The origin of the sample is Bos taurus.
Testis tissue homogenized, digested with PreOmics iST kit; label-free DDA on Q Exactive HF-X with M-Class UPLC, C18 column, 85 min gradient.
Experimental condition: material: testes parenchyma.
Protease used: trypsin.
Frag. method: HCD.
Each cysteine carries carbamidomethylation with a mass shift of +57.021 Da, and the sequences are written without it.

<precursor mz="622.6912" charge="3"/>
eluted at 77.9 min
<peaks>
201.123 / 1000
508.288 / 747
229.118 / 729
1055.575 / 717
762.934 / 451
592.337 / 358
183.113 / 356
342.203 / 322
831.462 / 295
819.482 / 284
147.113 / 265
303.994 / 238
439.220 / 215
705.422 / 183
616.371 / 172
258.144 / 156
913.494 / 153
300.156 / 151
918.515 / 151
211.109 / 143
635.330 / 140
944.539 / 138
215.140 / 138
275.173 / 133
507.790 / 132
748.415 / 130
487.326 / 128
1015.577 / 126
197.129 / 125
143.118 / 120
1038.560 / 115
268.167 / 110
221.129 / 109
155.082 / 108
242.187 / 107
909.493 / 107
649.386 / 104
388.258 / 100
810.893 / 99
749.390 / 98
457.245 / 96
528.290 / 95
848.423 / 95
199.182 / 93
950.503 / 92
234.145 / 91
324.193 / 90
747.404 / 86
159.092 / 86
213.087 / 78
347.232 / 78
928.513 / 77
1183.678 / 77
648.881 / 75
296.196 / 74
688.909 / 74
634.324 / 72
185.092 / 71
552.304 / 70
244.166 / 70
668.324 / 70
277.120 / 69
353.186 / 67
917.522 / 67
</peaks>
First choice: EVIDLIKPDQVEVIQK (prob. 99%)
Chemical formula: C84H144N20O27
Calculated monoisotopic mass: 1865.0510 Da
Mass error: +0.4 ppm
Precursor neutral mass: 1865.052 Da
Residues the ladder does not order: E1-V2, P8-V11
Labelled peaks:
201.123 a2+
229.118 b2+
1055.575 y9+
762.934 y13++
592.337 y10++
342.203 b3+
819.482 y14++
147.113 y1+
439.220 b4-H2O+
705.422 y12++
616.371 y5+
258.144 y2-NH3+
211.109 b2-H2O+
275.173 y2+
487.326 y4+
1038.560 y9-NH3+
242.187 int. IK
649.386 y11++ iso1
388.258 y3+
528.290 y9++
324.193 b3-H2O+
213.087 int. PD
1183.678 y10+
648.881 y11++
185.092 int. PD-CO
552.304 b5-H2O+
244.166 y4++
668.324 int. PDQVEV